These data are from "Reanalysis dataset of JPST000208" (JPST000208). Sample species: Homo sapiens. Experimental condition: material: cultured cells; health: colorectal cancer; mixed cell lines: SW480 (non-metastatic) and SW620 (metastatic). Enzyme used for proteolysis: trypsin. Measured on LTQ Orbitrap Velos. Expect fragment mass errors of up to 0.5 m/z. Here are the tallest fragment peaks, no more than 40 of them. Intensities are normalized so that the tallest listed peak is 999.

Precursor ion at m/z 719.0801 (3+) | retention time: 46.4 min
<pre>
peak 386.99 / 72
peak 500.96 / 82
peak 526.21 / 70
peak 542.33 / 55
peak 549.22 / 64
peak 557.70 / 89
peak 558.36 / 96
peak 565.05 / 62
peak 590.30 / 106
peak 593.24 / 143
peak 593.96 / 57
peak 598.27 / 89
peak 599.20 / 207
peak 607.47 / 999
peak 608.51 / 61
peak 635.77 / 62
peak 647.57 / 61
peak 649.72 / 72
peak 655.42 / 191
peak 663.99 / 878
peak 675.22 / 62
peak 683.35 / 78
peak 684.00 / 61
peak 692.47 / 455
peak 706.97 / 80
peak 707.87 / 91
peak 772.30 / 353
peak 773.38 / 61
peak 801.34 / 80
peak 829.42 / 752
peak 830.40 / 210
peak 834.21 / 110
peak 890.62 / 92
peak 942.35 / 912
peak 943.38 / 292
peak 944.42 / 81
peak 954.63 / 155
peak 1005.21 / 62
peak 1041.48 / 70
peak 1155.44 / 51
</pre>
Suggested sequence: LRKQFGAQANVIGPWIQTK [confident, 99%]
PTMs: none
Formula: C99H159N29O25
Calculated mass: 2154.2062 Da
Precursor mass error: +5.7 ppm
Share of listed intensity explained: 74%
Bond coverage: 12 of 18
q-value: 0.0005
Source protein: Alpha-actinin-1 (ACTN1, P12814)
Residues: 631-649
Precursor neutral mass: 2154.218 Da
Order not fixed by the main ion series: L1-Q4, F5-A7, Q8-A9
Fragment matches: y5 (675.22), y6 (772.30), y7 (829.42), y8 (942.35), y9 (1041.48), y10 (1155.44), b4 (526.21), b7 (801.34), b9++ (500.96), b10++ (557.70), b11++ (607.47), b12++ (663.99), b13++ (692.47), b15++ (834.21), b16++ (890.62), b17++ (954.63), b18++ (1005.21), b11-H2O++ (598.27), b13-H2O++ (683.35), y7 M+1 (830.40)